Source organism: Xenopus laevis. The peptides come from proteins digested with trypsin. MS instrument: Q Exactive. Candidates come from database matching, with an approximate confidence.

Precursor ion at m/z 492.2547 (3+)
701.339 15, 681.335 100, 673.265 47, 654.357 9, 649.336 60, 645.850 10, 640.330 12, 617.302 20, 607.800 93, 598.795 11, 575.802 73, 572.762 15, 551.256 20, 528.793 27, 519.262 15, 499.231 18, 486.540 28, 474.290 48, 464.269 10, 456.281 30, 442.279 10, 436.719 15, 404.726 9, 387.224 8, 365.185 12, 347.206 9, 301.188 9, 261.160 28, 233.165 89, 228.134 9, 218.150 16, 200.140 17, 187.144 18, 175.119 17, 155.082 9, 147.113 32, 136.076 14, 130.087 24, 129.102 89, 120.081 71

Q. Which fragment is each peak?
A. [(147.11, "y1+"), (218.15, "y2+"), (365.19, "y3+"), (436.72, "y7++"), (551.26, "y9++"), (607.80, "y10++"), (681.34, "y11++"), (261.16, "b2+"), (129.10, "y1-H2O+"), (130.09, "y1-NH3+"), (200.14, "y2-H2O+"), (301.19, "y3-CH4SO+"), (404.73, "y7-CH4SO++"), (519.26, "y9-CH4SO++"), (575.80, "y10-CH4SO++"), (598.80, "y10-H2O++"), (649.34, "y11-CH4SO++"), (233.17, "a2+"), (228.13, "internal-LN"), (120.08, "immonium F")]

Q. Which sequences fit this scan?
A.
  IFLNDDRHVM[+15.9949]AK, near certain

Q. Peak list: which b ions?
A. b2.

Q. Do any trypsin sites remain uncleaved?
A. 1 left uncut: after R7.